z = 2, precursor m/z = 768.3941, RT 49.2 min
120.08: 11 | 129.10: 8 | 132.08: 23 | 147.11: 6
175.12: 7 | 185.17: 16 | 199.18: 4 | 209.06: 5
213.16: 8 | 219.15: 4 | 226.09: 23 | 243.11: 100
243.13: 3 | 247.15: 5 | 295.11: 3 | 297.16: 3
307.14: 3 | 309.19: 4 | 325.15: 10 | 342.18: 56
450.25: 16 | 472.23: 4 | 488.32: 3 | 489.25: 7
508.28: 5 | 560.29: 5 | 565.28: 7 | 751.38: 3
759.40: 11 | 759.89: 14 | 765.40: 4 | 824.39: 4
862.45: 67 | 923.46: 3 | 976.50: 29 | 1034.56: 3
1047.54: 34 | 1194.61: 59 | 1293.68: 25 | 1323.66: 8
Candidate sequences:
#1 NQVFANPSLDFQR (99%)
Chemical formula: C68H102N20O21 | Precursor mass error: +13.5 ppm | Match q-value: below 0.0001 | Measured neutral mass: 1534.774 Da
What each peak is:
120.08: 11 (imm F) | 129.10: 8 (n/a) | 132.08: 23 (n/a) | 147.11: 6 (n/a)
175.12: 7 (y1) | 185.17: 16 (n/a) | 199.18: 4 (n/a) | 209.06: 5 (n/a)
213.16: 8 (n/a) | 219.15: 4 (internal VF-CO) | 226.09: 23 (b2-NH3) | 243.11: 100 (b2)
243.13: 3 (n/a) | 247.15: 5 (internal VF) | 295.11: 3 (n/a) | 297.16: 3 (n/a)
307.14: 3 (n/a) | 309.19: 4 (n/a) | 325.15: 10 (b3-NH3) | 342.18: 56 (b3)
450.25: 16 (y3) | 472.23: 4 (b4-NH3) | 488.32: 3 (n/a) | 489.25: 7 (b4)
508.28: 5 (n/a) | 560.29: 5 (b5) | 565.28: 7 (y4) | 751.38: 3 (n/a)
759.40: 11 (n/a) | 759.89: 14 (n/a) | 765.40: 4 (y6) | 824.39: 4 (n/a)
862.45: 67 (y7) | 923.46: 3 (n/a) | 976.50: 29 (y8) | 1034.56: 3 (n/a)
1047.54: 34 (y9) | 1194.61: 59 (y10) | 1293.68: 25 (y11) | 1323.66: 8 (n/a)

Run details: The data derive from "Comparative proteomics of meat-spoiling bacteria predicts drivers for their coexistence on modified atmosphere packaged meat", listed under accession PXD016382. Recorded for this sample: material: bacterial cells; medium: meat simulation medium; time: exponential growth phase. Proteins were proteolysed with trypsin. Peptides were fragmented with HCD and the spectra were recorded on Q Exactive HF-X.